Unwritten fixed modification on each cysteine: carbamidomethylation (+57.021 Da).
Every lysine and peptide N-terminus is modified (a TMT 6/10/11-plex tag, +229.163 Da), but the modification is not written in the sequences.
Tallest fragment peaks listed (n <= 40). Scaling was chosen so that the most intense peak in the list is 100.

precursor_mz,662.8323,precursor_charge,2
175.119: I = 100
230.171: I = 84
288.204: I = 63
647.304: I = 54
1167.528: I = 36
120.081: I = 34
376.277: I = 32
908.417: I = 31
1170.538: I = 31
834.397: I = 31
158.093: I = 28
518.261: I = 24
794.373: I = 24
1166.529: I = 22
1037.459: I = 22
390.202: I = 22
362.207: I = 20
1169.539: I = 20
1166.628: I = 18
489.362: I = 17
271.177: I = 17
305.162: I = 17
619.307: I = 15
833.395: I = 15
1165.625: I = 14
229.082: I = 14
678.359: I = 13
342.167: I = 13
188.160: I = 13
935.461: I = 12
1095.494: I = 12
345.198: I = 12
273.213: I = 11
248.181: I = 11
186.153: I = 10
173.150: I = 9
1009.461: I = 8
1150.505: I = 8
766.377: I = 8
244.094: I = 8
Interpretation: CQEFNELR
Certainty: firm, 99%
PTMs: only the fixed ones; Calculated mass: 1323.6444 Da; Precursor error: +4.2 ppm; Backbone bonds with an ion: 7 of 7; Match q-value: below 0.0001; Source protein: Synaptotagmin-3 (Syt3, O35681); Species: Mus musculus; Measured neutral mass: 1323.650 Da; Residues the ladder does not order: none
Peaks accounted for: y1 175.12; y2 288.20; y5 678.36; y7 935.46; b1 390.20; b2 518.26; b3 647.30; b4 794.37; b5 908.42; b6 1037.46; y1-NH3 158.09; y2-NH3 271.18; a1 362.21; a3 619.31; a4 766.38; a6 1009.46; internal NE 244.09; imm. F 120.08; whole tag 230.17

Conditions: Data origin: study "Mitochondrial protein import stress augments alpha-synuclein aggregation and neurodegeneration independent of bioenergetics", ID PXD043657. The sample under study is from Mus musculus. Sample details: material: spinal cord, Triton X-100 insoluble fraction; extract: 0.5% Triton X-100 insoluble fraction. Cleaved with trypsin. Run on Orbitrap Fusion Lumos.